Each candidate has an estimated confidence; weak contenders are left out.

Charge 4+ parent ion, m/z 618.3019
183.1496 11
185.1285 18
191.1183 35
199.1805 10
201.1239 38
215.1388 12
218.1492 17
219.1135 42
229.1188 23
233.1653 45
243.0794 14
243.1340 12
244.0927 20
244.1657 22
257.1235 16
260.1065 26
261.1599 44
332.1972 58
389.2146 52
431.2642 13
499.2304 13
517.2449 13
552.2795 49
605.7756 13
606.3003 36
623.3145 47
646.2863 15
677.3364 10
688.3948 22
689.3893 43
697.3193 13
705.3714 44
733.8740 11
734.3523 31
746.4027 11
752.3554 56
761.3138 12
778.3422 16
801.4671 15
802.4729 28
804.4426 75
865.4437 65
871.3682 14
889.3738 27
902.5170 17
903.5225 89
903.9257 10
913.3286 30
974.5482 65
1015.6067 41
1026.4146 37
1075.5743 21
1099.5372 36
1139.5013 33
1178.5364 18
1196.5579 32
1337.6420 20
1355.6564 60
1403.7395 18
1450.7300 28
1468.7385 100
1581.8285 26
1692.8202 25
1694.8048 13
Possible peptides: no reliable match
Neutral mass: 2469.178 Da

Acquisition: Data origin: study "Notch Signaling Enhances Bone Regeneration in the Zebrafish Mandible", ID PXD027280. Sample origin: Danio rerio. Experimental condition: material: regenerating mandible tissue. The protein sample was treated with trypsin for digestion. Measurements were performed with Q Exactive HF as the instrument. The peak lists were processed by MaxQuant, which moves fragments of known charge to their 1+ m/z.